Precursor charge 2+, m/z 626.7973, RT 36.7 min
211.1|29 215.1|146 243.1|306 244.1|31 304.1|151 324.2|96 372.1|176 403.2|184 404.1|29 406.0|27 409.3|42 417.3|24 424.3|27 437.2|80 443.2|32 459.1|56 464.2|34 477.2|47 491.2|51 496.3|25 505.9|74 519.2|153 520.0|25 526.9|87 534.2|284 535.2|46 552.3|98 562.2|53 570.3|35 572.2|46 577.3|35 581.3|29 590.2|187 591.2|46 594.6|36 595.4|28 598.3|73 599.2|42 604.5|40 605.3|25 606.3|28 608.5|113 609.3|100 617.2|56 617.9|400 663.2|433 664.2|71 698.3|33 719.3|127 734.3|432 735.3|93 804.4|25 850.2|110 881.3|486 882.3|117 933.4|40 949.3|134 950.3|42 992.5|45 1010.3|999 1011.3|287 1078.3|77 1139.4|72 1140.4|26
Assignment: IEEFAEMVER, almost certain, 99%
Mods: none
Fragment matches: 304.1: y2+, 403.2: y3+, 534.2: y4+, 663.2: y5+, 734.3: y6+, 881.3: y7+, 1010.3: y8+, 505.9: y8++, 1139.4: y9+, 570.3: y9++, 243.1: b2+, 372.1: b3+, 519.2: b4+, 590.2: b5+, 719.3: b6+, 850.2: b7+, 949.3: b8+, 1078.3: b9+, 992.5: y8-H2O+, 572.2: b5-H2O+, 215.1: a2+, 491.2: a4+, 617.9: precursor-H2O++, 404.1: y3+ M+1, 520.0: b4+ M+1, 535.2: y4+ M+1, 591.2: b5+ M+1, 664.2: y5+ M+1, 735.3: y6+ M+1, 882.3: y7+ M+1, 950.3: b8+ M+1, 1011.3: y8+ M+1, 1140.4: y9+ M+1

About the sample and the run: Sample details: run type: standard; material: synthetic tryptic peptide pool. The measurements used Orbitrap Fusion ETD as the mass spectrometer and CID for fragmentation. Expect fragment mass errors of up to 0.5 m/z. Material: synthetic peptides.